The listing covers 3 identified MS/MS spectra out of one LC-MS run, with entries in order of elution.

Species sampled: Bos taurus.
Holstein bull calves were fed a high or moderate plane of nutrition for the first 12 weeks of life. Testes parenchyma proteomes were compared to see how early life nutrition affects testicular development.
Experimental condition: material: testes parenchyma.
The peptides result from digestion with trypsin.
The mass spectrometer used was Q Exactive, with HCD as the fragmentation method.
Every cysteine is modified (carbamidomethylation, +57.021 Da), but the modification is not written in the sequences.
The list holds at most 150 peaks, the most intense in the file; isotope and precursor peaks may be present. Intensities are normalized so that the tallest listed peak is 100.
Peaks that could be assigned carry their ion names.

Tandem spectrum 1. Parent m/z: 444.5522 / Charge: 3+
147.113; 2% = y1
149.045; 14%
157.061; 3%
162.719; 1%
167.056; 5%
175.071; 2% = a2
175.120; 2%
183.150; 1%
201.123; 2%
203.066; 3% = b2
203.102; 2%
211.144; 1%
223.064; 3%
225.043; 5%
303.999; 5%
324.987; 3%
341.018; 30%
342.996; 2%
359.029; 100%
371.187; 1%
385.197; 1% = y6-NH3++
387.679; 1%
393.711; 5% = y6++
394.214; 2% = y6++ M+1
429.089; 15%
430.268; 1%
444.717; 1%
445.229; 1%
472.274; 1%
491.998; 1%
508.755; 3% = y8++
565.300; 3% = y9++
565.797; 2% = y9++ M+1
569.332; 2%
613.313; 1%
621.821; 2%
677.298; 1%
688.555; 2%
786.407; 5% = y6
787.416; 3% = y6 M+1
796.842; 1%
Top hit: SDITEPEREQK
Confidence: fairly confident, 90%
Protein: THO complex subunit 2 (THOC2, F1N153); Neutral mass: 1330.635 Da; Stretches of unproven order: S1-D2, T4-E5, P6-Q10

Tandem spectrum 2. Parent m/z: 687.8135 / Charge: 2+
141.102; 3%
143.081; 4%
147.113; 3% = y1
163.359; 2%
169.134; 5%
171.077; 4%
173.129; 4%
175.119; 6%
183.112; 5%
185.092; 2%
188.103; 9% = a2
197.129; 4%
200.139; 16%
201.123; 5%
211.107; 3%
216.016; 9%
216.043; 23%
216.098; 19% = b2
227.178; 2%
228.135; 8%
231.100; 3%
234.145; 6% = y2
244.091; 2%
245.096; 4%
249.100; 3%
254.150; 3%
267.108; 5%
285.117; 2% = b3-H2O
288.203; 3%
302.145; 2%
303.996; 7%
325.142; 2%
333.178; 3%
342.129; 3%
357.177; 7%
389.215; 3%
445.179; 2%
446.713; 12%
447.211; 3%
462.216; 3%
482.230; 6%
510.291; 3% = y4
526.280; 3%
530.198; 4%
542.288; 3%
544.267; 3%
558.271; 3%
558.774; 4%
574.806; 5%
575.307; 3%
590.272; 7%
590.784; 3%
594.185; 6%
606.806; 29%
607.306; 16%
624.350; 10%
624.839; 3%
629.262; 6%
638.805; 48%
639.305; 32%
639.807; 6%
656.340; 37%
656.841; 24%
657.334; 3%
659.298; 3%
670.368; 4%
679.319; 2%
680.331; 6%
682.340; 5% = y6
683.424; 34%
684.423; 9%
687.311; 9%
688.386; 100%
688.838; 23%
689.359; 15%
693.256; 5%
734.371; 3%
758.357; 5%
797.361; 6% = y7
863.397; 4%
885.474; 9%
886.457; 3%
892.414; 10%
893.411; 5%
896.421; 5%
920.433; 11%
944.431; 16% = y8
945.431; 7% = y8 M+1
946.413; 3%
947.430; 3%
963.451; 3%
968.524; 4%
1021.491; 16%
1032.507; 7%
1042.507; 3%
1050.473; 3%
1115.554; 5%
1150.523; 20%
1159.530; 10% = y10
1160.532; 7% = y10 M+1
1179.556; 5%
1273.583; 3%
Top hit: NTSQFDGDYISK
Confidence: fairly confident, 90%
Protein: SUN domain containing ossification factor (SUCO, A0A3Q1MP74); Neutral mass: 1373.612 Da; Stretches of unproven order: N1-T2, S3-Q4, G7-D8, Y9-I10
Apparently also in the isolation window: VPM(+15.99)M(+15.99)SDPQAVLR/2 at m/z 688.34, with y1 = 175.119 | b2 = 197.129 | y2 = 288.203 | y6 = 683.424 | b6 = 693.256 | y8 = 885.474 | y9 = 1032.507 | y10 = 1179.556

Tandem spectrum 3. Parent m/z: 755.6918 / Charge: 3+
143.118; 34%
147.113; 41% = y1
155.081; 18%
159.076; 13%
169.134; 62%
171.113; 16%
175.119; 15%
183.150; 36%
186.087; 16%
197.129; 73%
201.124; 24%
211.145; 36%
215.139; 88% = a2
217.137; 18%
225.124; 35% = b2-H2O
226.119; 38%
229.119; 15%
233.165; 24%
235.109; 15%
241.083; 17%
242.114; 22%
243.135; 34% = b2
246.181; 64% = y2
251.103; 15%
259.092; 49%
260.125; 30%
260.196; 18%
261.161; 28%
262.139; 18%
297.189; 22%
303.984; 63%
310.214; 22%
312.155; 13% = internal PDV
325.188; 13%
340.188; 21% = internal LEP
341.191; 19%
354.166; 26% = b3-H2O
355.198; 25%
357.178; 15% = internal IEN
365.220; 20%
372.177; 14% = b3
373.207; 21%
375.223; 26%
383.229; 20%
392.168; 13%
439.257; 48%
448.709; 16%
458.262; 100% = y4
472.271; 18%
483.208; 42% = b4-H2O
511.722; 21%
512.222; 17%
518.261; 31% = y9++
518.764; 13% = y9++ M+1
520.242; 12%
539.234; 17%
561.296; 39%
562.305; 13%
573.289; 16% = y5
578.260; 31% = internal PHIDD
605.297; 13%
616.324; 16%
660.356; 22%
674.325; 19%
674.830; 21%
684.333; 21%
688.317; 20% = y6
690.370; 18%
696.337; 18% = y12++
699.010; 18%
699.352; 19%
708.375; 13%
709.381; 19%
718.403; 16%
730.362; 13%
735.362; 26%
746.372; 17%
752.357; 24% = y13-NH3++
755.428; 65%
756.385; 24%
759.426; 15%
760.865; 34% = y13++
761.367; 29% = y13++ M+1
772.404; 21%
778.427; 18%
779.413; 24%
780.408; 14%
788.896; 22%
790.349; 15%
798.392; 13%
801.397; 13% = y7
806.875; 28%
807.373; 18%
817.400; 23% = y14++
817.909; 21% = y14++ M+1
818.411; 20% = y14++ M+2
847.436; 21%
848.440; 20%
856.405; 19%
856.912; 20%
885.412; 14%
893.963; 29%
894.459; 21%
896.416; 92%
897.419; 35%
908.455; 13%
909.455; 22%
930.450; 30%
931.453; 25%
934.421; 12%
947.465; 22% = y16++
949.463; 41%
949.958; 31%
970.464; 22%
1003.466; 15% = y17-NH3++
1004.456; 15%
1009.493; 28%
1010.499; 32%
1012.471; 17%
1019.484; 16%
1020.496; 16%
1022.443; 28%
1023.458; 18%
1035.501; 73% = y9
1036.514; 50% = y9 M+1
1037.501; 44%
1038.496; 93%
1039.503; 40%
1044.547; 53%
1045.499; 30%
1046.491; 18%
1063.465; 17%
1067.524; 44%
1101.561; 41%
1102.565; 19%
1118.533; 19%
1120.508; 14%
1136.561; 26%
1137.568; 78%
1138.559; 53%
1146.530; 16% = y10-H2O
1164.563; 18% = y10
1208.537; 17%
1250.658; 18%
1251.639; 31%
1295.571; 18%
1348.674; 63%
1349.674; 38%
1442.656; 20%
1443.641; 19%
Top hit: ELEEMIENLEPHIDDPDVK
Confidence: confident, 99%
Protein: Serine/threonine-protein phosphatase 4 regulatory subunit 1 (PPP4R1, A0AAA9RZ41); Neutral mass: 2264.054 Da; Stretches of unproven order: E1-L2, E4-M5, N8-L9, P11-H12, P16-D17
Apparently also in the isolation window: TGTLVEEAFWIDK/2 at m/z 754.89, with b2 = 159.076 | b3 = 260.125 | y2 = 262.139 | b4 = 373.207 | y3 = 375.223 | y5 = 708.375 | b7 = 730.362 | y6 = 779.413 | y7 = 908.455 | y8 = 1037.501 | y9 = 1136.561